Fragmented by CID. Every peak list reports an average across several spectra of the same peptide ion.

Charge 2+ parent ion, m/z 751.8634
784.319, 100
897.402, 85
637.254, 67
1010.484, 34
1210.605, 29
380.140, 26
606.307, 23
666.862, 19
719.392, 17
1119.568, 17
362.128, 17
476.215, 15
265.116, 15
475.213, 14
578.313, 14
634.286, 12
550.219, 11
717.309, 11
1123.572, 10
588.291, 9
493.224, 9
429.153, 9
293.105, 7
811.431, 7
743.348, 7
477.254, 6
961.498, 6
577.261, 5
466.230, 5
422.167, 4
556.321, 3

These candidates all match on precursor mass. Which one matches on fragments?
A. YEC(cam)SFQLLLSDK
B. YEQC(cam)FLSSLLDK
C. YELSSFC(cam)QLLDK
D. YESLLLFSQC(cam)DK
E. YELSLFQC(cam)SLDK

The answer is YESLLLFSQC(cam)DK, option D. A count of matched b and y ions gives 2 for A, 2 for B, 4 for C, 13 for D and 6 for E.

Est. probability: 99%
Annotated peaks: a2 (265.12) | b2 (293.11) | b3-H2O (362.13) | b3 (380.14) | y3 (422.17) | b4-H2O (475.21) | b4 (493.22) | y4 (550.22) | a5 (578.31) | b5-H2O (588.29) | b5 (606.31) | y5 (637.25) | b6 (719.39) | parent-NH3^2+ (743.35) | y6 (784.32) | y7 (897.40) | y8 (1010.48) | y9 (1123.57) | y10 (1210.61)